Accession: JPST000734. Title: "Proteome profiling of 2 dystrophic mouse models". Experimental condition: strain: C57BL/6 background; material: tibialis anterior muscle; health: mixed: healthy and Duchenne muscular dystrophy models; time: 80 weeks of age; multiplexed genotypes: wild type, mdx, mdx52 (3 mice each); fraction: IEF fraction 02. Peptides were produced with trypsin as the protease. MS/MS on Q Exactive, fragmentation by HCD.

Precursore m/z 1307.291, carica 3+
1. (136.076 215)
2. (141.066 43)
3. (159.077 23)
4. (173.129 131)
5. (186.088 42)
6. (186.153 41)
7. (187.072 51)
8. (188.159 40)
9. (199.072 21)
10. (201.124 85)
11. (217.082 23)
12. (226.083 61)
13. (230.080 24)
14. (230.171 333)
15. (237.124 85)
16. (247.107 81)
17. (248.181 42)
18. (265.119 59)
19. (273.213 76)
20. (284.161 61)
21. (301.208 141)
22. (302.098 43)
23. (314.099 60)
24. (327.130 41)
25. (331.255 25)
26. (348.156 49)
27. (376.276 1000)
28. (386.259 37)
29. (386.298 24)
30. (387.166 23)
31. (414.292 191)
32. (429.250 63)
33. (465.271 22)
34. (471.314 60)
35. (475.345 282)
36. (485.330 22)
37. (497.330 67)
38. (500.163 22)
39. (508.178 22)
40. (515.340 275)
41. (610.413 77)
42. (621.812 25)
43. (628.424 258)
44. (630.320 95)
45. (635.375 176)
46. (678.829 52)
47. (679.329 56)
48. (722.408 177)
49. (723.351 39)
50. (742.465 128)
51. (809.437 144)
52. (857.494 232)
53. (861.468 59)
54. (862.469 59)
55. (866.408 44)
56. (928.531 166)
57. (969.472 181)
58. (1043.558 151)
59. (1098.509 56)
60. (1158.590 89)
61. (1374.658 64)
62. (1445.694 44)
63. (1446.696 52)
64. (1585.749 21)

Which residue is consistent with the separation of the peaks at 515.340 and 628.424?
Gap: 113.084 | Match: leucine or isoleucine (L/I) | Residue mass: 113.084

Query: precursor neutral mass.
The m/z less the proton mass (1.00728), all multiplied by 3, is 3918.851 Da.

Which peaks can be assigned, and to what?
376.28 -> y1 +K(+229.16) | 475.35 -> y2 +V | 635.38 -> y3 +C(+57.02) | 722.41 -> y4 +S | 809.44 -> y5 +S | 969.47 -> y6 +C(+57.02) | 1098.51 -> y7 +E | 301.21 -> b1 +(+229.16)-A | 414.29 -> b2 +L | 515.34 -> b3 +T | 628.42 -> b4 +I | 742.47 -> b5 +N | 857.49 -> b6 +D | 928.53 -> b7 +A | 1043.56 -> b8 +D | 1158.59 -> b9 +D | 1374.66 -> b11 +TD | 1445.69 -> b12 +A | 497.33 -> b3-H2O | 610.41 -> b4-H2O | 1585.75 -> b14-H2O | 273.21 -> a1 | 386.30 -> a2 | 141.07 -> int. GT-H2O | 159.08 -> int. GT | 173.13 -> int. TV-CO | 186.09 -> int. NA | 187.07 -> int. DA | 199.07 -> int. DT-H2O | 201.12 -> int. TV | 217.08 -> int. DT | 237.12 -> int. TY-CO | 247.11 -> int. TY-H2O | 265.12 -> int. TY | 302.10 -> int. DAD | 136.08 -> immonium Y | 230.17 -> cleaved tag | 1446.70 -> b12 isotope

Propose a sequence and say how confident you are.
(+229.16)-ALTINDADDTDAGTYTVTVENANNLEC(+57.02)SSC(+57.02)VK(+229.16) (99%)

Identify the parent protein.
Titin (Ttn, A2ASS6), residues 13057 to 13088.